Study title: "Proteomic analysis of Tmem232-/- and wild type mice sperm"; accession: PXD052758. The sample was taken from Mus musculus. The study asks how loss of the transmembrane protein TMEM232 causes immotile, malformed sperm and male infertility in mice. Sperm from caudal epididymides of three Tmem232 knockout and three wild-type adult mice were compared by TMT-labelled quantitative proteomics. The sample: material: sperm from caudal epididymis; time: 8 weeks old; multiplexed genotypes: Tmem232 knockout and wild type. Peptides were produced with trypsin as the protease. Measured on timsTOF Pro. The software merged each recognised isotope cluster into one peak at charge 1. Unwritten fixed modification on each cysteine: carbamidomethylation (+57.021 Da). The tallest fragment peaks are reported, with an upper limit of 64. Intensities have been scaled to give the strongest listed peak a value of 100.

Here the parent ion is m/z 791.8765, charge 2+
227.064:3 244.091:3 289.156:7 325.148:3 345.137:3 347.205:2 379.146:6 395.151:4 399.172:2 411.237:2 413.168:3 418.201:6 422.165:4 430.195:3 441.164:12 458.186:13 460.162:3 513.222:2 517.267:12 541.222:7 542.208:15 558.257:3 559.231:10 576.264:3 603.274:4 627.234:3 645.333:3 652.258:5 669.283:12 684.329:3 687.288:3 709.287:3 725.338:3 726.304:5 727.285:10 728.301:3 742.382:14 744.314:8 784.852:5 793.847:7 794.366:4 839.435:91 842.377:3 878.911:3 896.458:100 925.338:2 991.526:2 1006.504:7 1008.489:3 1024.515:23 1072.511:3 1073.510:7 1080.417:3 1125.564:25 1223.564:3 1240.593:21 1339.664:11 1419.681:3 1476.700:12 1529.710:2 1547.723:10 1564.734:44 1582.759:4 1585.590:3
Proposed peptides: {"QDVDTQGPPQVENR": 0.99}
Theoretical neutral mass: 1581.7383 Da; Explained intensity: 70%; Cleavages seen: 10 of 13; Species: Mus musculus; Order not fixed by the main ion series: Q1-D2, E12-R14
Fragment assignments: 227.064 (b2-NH3) | 244.091 (b2) | 325.148 (b3-H2O) | 345.137 (internal DTQ) | 418.201 (y3) | 430.195 (a4) | 441.164 (b4-NH3) | 458.186 (b4) | 517.267 (y4) | 541.222 (b5-H2O) | 542.208 (b5-NH3) | 559.231 (b5) | 645.333 (y5) | 669.283 (b6-H2O) | 687.288 (b6) | 726.304 (b7-H2O) | 727.285 (b7-NH3) | 742.382 (y6) | 744.314 (b7) | 839.435 (y7) | 896.458 (y8) | 1006.504 (y9-H2O) | 1024.515 (y9) | 1125.564 (y10) | 1223.564 (y11-NH3) | 1240.593 (y11) | 1339.664 (y12)